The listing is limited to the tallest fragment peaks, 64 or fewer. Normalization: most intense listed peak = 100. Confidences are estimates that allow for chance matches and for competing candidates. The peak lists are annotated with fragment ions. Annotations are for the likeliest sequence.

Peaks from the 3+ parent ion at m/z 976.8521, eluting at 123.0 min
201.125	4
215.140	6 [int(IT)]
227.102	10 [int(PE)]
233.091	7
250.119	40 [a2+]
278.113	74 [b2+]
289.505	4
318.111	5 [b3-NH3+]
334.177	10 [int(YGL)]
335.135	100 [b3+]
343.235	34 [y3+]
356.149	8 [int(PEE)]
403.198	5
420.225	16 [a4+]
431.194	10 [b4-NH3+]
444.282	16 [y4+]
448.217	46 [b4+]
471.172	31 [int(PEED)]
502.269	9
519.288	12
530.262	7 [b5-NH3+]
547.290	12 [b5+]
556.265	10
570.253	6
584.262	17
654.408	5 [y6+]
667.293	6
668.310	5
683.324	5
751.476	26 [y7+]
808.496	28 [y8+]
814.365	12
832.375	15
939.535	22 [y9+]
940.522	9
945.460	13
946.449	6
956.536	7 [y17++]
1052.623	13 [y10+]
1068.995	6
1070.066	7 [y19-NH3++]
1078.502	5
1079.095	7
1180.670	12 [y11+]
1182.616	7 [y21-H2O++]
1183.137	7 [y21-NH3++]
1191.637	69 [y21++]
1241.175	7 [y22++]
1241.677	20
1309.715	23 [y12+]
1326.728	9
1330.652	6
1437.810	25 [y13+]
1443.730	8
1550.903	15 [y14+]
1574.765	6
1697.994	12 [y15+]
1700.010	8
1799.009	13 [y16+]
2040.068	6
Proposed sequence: NYGLVPEEDITFIKEQIMGPPITPVK (prob. 0.99)
Chemical formula: C135H214N30O40S
Monoisotopic mass: 2927.5354 Da
Mass error: -0.3 ppm
Cleavages seen: 18 of 25
Organism: Mus musculus
Observed mass: 2927.534 Da
Order not fixed by the main ion series: N1-Y2, P6-D9, P21-I22, P24-K26

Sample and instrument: In terms of species, the sample is from Mus musculus. Cleaved with trypsin. Peptides were fragmented with HCD and the spectra were recorded on Orbitrap Exploris 480.